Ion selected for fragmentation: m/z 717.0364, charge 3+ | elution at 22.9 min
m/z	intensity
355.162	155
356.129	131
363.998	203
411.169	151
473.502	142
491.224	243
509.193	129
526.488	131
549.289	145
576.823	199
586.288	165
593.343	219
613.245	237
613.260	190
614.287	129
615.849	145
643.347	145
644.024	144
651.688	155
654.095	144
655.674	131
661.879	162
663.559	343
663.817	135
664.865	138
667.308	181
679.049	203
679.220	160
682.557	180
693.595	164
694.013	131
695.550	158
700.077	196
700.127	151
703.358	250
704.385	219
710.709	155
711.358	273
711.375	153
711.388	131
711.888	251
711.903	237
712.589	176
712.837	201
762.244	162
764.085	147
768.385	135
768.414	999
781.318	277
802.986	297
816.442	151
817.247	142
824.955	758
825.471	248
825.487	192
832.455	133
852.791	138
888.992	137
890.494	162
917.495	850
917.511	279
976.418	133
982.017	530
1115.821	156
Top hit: GEEGQLNSFSQLKSQGAQLK (fairly confident)
PTMs: none; Elemental formula: C91H149N27O33; Calculated monoisotopic mass: 2148.0811 Da; Error: +2.9 ppm; Observed mass: 2148.087 Da
Peak labels: 711.388 (y(13)++), 768.414 (y(14)++), 824.955 (y(15)++), 888.992 (y(16)++), 917.495 (y(17)++), 982.017 (y(18)++), 816.442 (y(15)-NH3++), 711.358 (parent-NH3+++)

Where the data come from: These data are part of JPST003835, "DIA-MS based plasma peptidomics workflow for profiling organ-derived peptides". The sample derives from Mus musculus. Conditions of this sample: material: muscle; extract: endogenous peptide extract. The spectra come from peptides that were not subjected to protease digestion. Spectra were acquired on timsTOF HT.